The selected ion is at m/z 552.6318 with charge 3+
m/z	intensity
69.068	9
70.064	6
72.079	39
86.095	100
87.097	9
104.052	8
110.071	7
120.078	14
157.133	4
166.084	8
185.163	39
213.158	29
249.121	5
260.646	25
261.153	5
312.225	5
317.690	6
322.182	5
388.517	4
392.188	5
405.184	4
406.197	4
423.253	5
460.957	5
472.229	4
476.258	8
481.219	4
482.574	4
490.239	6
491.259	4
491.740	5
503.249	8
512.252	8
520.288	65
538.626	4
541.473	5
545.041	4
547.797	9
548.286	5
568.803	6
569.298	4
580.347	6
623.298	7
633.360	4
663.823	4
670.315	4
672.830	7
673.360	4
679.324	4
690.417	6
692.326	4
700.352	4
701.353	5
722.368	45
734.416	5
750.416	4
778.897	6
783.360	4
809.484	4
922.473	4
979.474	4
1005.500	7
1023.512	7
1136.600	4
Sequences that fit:
- VLVVC(cam)SELTIPTFR and a sodium ion in place of a proton (+21.982 Da), position not fixed by the fragments [90%]
Fragment matches: imm P 70.06, imm V 72.08, imm L/I 86.10, imm L/I M+1 87.10, imm F 120.08, a2 185.16, b2 213.16, TF internal 249.12, y4^2 260.65, b3 312.23, y2 322.18, y8-NH3^2 491.26, y4 520.29, y10^2 623.30, y5 633.36, y11-H2O^2 663.82, y11^2 672.83, y12^2 722.37, y6 734.42, y13^2 778.90, b8 922.47, b9-H2O 1005.50, b9 1023.51, b10 1136.60

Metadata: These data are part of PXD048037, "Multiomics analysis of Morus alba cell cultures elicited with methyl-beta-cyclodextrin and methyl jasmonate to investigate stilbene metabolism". Species sampled: Morus alba. Recorded for this sample: material: suspension culture cells; extract: total protein, phenol extraction, tryptic digest; time: 72 h. The protease used was trypsin. Instrument and fragmentation method: 6550 iFunnel Q-TOF LC/MS, CID.